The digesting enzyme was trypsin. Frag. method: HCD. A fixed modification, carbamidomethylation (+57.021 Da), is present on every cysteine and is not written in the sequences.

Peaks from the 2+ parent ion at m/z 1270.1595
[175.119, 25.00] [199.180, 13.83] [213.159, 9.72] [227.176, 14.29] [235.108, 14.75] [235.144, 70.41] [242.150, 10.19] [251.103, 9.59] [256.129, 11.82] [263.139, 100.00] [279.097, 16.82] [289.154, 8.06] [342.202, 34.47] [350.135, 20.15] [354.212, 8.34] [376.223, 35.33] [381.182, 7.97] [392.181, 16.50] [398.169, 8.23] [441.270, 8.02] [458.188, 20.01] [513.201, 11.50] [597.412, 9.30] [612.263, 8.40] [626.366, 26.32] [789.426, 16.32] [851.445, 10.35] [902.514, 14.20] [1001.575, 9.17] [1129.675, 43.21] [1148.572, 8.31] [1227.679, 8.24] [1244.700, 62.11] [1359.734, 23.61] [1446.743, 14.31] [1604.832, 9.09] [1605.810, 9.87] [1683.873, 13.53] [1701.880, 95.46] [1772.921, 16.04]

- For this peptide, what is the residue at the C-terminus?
  That is arginine (R).

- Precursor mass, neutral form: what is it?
  Subtract 1.00728 from the m/z and multiply the result by 2: 2538.304 Da.

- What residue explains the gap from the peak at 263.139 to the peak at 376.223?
  The two peaks differ by 113.084; this matches leucine or isoleucine (L/I), residue mass 113.084.

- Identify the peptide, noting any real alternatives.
  YVLLDYAPGTSN[Deamidated]DKVLYGPTPVR
Confidence: 0.99

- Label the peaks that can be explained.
  - b2, 263.139
- y16, 1701.880
- a2, 235.144
- y11, 1244.700
- y10, 1129.675
- b3, 376.223
- int LLD, 342.202
- y6, 626.366
- y1, 175.119
- y12, 1359.734
- int DYA, 350.135
- int PGTSN[Deamidated], 458.188
- int DY, 279.097
- int LDY, 392.181
- y7, 789.426
- y17, 1772.921
- int YA, 235.108
- int LL, 227.176
- y8, 902.514
- int LL-CO, 199.180
- y16-H2O, 1683.873
- int PGT, 256.129
- y16++, 851.445
- int VL, 213.159
- int DY-CO, 251.103
- y9, 1001.575
- y15, 1604.832
- y3-NH3, 354.212
- y11-NH3, 1227.679
- int VLLD, 441.270

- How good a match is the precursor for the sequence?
  Since the calculated m/z is 1270.1576, the error works out to +1.5 ppm.

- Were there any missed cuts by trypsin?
  The missed-cleavage count is 1, with no cut after K14.

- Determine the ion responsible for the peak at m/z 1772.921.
  Ion: y17. m/z: 1772.921. Corresponds to the last 17 residues (APGTSNDKVLYGPTPVR), charge 1+.